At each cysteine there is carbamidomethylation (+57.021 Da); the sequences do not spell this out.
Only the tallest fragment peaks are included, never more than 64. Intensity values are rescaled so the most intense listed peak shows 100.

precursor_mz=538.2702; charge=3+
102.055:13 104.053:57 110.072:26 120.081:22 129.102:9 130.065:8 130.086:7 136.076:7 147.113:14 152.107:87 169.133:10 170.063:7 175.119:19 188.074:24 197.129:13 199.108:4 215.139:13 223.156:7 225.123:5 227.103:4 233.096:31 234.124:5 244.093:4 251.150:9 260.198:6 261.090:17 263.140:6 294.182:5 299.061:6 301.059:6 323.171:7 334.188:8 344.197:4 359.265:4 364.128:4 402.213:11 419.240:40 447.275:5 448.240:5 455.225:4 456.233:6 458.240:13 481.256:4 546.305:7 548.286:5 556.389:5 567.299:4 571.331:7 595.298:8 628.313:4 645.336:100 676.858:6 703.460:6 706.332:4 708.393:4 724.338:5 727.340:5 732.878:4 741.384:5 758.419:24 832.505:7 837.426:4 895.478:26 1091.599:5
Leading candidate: MENFK(cr)HLPEPFR (0.99)
Mods: crotonylation on K5; Formula: C75H109N19O19S; Theoretical neutral mass: 1611.7868 Da; Matched intensity: 61%; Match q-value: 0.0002; Protein match: Tryptophanase (tnaA, Q8XB34); Position in protein: 1-12; Organism: Escherichia coli; Observed mass: 1611.789 Da; Order not shown by the fragments: N3-F4, P10-F11
Annotation: 102.055 -> immonium E, 104.053 -> immonium M, 110.072 -> immonium H, 120.081 -> immonium F, 175.119 -> y1, 199.108 -> int(PE-CO), 223.156 -> int(HL-CO), 227.103 -> int(PE), 233.096 -> a2, 244.093 -> int(EN), 251.150 -> int(HL), 261.090 -> b2, 323.171 -> y5++, 334.188 -> int(K(cr)H), 344.197 -> int(FK(cr)), 402.213 -> y3-NH3, 419.240 -> y3, 448.240 -> y7++, 458.240 -> int(NFK(cr)), 481.256 -> int(FK(cr)H), 546.305 -> y8++, 548.286 -> y4, 595.298 -> int(NFK(cr)H), 628.313 -> y5-NH3, 645.336 -> y5, 676.858 -> y10++, 741.384 -> y11++, 758.419 -> y6, 895.478 -> y7, 1091.599 -> y8

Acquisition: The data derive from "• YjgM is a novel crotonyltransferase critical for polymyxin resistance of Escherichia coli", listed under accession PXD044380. Sample from Escherichia coli. The study asks whether lysine crotonylation occurs in Escherichia coli and how the crotonyltransferase YjgM affects polymyxin resistance through crotonylation of PmrA. Crotonylated peptides were enriched from whole-cell protein digests and analysed by LC-MS/MS. Only one wild-type run is deposited here. Recorded for this sample: material: whole-cell protein; genotype: wild type; extract: crotonyl-lysine peptide enrichment. The proteins had been digested by trypsin. The fragmentation method was HCD, and the measurements were made on Q Exactive.